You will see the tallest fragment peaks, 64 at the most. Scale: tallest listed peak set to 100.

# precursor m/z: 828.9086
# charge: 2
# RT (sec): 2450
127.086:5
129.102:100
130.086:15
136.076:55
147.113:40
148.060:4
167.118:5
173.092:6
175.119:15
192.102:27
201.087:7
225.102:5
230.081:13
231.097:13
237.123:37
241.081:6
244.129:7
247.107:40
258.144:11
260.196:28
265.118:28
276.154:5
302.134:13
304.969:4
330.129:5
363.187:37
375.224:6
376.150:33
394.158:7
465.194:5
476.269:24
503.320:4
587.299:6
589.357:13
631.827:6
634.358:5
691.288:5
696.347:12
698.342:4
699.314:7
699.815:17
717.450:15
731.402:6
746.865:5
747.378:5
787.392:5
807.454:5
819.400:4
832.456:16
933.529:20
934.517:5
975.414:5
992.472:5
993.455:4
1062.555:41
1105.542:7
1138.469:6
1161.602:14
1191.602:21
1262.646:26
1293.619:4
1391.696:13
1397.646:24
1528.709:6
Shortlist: {"KMYELNDEMKDIK": 0.90}
Modified residues: none; Chemical formula: C71H117N17O24S2; Calculated mass: 1655.7899 Da; Precursor error: +7.7 ppm; Share of listed intensity explained: 32%; Bond coverage: 9 of 12; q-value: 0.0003; Protein: succinate dehydrogenase (DPMN_021450, A0A9D4NM66); Species: Dreissena polymorpha; Neutral mass: 1655.803 Da; Residues whose order the peaks leave open: Y3-E4, N6-E8
Annotated peaks: 147.11 is y1, 260.20 is y2, 375.22 is y3, 503.32 is y4, 634.36 is y5, 992.47 is y8, 1105.54 is y9, 1397.65 is y11, 1528.71 is y12, 699.31 is b11²⁺, 129.10 is y1-H2O, 130.09 is y1-NH3, 136.08 is imm Y
Another precursor seems to contribute: YTEAEETDKILSEK/2 at m/z 828.40, with 265.12 is b2, 276.15 is y2, 363.19 is y3, 394.16 is b3, 465.19 is b4, 476.27 is y4, 589.36 is y5, 717.45 is y6, 933.53 is y8, 1262.65 is y11, 1293.62 is b11, 1391.70 is y12

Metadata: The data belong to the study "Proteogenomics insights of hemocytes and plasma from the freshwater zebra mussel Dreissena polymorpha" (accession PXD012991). Sample organism: Dreissena polymorpha. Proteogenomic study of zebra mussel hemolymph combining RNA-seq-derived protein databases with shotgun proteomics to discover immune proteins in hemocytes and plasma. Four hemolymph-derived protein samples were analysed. The sample was digested using trypsin. Tandem mass spectra were obtained on Q Exactive.